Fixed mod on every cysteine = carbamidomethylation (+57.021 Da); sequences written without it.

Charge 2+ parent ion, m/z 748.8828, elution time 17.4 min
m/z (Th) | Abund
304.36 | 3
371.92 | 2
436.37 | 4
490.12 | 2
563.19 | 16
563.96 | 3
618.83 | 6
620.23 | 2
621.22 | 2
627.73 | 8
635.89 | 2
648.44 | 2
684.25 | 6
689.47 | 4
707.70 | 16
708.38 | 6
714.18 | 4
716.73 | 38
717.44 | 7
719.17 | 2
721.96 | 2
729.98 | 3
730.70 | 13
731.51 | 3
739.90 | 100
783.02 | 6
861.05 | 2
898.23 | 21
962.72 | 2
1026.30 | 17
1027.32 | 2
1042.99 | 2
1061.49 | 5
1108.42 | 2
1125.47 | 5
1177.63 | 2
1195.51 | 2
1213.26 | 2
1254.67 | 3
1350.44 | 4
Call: EIEVKDM(ox)SITSTK (almost certain)
Molecular formula: C62H109N15O25S
Calculated monoisotopic mass: 1495.7440 Da
Precursor mass error: +4.7 ppm
Matched intensity: 59%
Cleavages seen: 8 of 12
Species: Trichococcus patagoniensis
Assignments: 739.90 -> precursor-H2O 2+, 898.23 -> y8, 1026.30 -> y9, 563.19 -> y10 2+, 627.73 -> y11 2+, 684.25 -> y12 2+, 783.02 -> y7, 1061.49 -> b9, 1125.47 -> y10, 714.18 -> b6, 861.05 -> b7, 1108.42 -> y10-NH3, 1027.32 -> y9 iso1, 371.92 -> b3

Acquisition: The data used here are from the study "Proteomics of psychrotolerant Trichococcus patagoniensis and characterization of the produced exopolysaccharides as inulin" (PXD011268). Biological source: Trichococcus patagoniensis. Experimental condition: strain: DSM 18806T; material: cells; treatment: growth at 30 °C; extract: French press lysate, in-gel tryptic digest; fraction: gel slice d. Proteolysis: trypsin. Precursors were fragmented using CID; instrument: LTQ Orbitrap. MS2 resolution: low (0.5 m/z tolerance).